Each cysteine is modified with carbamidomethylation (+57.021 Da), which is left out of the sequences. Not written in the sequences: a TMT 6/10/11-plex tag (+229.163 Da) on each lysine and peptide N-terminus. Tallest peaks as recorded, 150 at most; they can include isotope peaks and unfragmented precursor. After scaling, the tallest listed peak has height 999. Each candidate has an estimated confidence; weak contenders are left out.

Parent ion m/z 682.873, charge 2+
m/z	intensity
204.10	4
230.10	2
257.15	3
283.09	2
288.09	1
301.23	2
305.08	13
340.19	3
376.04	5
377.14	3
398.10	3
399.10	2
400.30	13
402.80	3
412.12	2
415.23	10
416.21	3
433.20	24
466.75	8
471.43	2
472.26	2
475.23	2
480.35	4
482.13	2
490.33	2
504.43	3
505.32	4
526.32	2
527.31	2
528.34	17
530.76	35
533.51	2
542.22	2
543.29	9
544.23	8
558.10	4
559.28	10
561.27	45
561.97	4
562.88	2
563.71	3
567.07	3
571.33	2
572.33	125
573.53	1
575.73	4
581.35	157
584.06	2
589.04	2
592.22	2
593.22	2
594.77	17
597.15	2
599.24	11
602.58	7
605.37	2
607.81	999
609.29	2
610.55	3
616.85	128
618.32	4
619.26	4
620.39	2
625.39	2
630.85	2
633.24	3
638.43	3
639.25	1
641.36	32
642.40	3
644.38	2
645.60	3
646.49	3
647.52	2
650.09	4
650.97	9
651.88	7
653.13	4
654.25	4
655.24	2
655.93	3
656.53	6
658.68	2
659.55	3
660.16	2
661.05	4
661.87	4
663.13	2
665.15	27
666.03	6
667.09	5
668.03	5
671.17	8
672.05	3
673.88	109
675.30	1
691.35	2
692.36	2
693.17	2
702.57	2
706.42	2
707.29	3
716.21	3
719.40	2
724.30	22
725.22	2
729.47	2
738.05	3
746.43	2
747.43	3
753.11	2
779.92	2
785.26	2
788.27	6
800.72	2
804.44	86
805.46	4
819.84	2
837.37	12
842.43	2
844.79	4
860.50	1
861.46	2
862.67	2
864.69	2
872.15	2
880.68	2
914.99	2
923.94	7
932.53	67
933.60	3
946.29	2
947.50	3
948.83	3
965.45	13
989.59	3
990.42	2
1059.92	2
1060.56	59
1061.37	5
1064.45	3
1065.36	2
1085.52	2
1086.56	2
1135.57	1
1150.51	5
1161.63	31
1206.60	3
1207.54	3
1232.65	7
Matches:
1. AVQLYQQTAN 0.99
Theoretical neutral mass: 1363.7299 Da | Bond coverage: 5 of 9 | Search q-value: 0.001 | From protein: Gamma-soluble NSF attachment protein (NAPG, Q99747) | Protein positions: 133-142 | Peptide ends: one end was not made by the enzyme | Order not shown by the fragments: A1-L4, A9-N10
Explained peaks: 433.20 (y4) | 561.27 (y5) | 641.36 (b4) | 642.40 (b4 isotope) | 673.88 (p-H2O++) | 724.30 (y6) | 725.22 (y6 isotope) | 804.44 (b5) | 805.46 (b5 isotope) | 932.53 (b6) | 933.60 (b6 isotope) | 1060.56 (b7) | 1061.37 (b7 isotope) | 1161.63 (b8)

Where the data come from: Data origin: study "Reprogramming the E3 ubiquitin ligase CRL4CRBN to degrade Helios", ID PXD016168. Source species: Homo sapiens. Sample conditions: run type: fraction series; strain: Jurkat; material: cells; health: T-cell acute lymphoblastic leukemia cell line; time: 4 hours; tmt channels: vehicle (DMSO) x3, ALV1 1 µM, ALV2 1 µM; fraction: 1. Proteins were proteolysed with trypsin. Fragmentation was carried out by CID, with Orbitrap Fusion Lumos as the instrument. Expect fragment mass errors of up to 0.5 m/z.